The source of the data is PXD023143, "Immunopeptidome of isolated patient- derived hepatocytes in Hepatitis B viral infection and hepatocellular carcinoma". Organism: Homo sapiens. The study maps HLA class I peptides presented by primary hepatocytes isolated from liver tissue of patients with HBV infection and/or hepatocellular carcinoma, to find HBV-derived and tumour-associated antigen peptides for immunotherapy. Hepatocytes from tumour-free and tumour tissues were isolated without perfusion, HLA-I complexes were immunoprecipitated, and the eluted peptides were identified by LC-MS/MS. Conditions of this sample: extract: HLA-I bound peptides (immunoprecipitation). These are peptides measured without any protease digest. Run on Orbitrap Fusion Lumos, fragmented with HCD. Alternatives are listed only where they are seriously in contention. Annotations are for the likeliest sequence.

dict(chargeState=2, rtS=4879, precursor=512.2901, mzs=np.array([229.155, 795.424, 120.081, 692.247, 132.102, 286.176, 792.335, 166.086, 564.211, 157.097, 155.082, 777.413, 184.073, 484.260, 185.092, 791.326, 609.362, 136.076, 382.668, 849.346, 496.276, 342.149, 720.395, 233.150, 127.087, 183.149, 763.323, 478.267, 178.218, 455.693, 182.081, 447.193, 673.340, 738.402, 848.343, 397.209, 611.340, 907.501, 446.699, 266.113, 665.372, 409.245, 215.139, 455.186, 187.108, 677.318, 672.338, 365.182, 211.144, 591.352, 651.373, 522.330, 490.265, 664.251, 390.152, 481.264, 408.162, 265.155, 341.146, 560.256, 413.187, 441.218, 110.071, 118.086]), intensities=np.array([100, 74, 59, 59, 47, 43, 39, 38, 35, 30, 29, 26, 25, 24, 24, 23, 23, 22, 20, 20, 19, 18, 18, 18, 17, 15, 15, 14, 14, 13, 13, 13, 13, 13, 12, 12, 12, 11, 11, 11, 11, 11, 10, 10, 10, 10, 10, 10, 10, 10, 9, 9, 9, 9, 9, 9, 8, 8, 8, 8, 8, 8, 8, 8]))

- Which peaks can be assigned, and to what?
  132.102 [y1 +L] | 229.155 [y2 +P] | 286.176 [y3 +G] | 185.092 [b2 +SP] | 496.276 [b5 +PTL] | 609.362 [b6 +L] | 738.402 [b7 +E] | 795.424 [b8 +G] | 211.144 [y2-18] | 397.209 [y4-18] | 365.182 [b4-18] | 478.267 [b5-18] | 591.352 [b6-18] | 720.395 [b7-18] | 777.413 [b8-18] | 157.097 [a2] | 409.245 [internal-PPTL] | 522.330 [internal-PPTLL] | 611.340 [internal-PTLLEG] | 651.373 [internal-PPTLLE]

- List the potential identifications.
  SPPTLLEGPL
Confidence: confident, 99%
Runners-up: n/a

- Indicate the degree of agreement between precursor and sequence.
  The calculated m/z equals 512.2897; accordingly, the error equals +0.8 ppm.

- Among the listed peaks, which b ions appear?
  b2, b5, b6, b7 and b8.

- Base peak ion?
  That's y2 at m/z 229.155, in other words the last 2 residues (PL), charge 1+.